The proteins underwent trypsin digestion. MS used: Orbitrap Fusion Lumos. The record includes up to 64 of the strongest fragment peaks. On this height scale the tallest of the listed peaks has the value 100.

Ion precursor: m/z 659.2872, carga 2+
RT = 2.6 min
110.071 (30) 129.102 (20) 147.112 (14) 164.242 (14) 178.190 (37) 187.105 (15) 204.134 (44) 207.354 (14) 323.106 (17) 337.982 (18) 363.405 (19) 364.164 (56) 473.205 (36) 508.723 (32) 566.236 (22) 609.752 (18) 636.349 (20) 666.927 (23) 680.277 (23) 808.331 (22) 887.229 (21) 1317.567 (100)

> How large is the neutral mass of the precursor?
With 1.00728 as the proton mass, (m/z − 1.00728) × 2 = 1316.560 Da.

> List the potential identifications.
  VSDAHQC[+57.0215]GVC[+57.0215]GK	almost certain, 99%

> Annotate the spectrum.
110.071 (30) [Imm-H] 129.102 (20) [y1-H2O] 147.112 (14) [y1] 164.242 (14) [?] 178.190 (37) [?] 187.105 (15) [b2] 204.134 (44) [y2] 207.354 (14) [?] 323.106 (17) [?] 337.982 (18) [?] 363.405 (19) [?] 364.164 (56) [y3] 473.205 (36) [y8(2+)] 508.723 (32) [y9(2+)] 566.236 (22) [y10(2+)] 609.752 (18) [y11(2+)] 636.349 (20) [?] 666.927 (23) [?] 680.277 (23) [y6] 808.331 (22) [?] 887.229 (21) [?] 1317.567 (100) [precursor]

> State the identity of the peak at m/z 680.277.
The signal at m/z 680.277 is annotated y6: the last 6 residues (CGVCGK), charge 1+.

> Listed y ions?
y1, y2, y3, y6, y8, y9, y10 and y11.

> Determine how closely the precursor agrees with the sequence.
Calculated m/z 659.2874 implies an error of -0.2 ppm.

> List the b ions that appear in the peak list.
b2.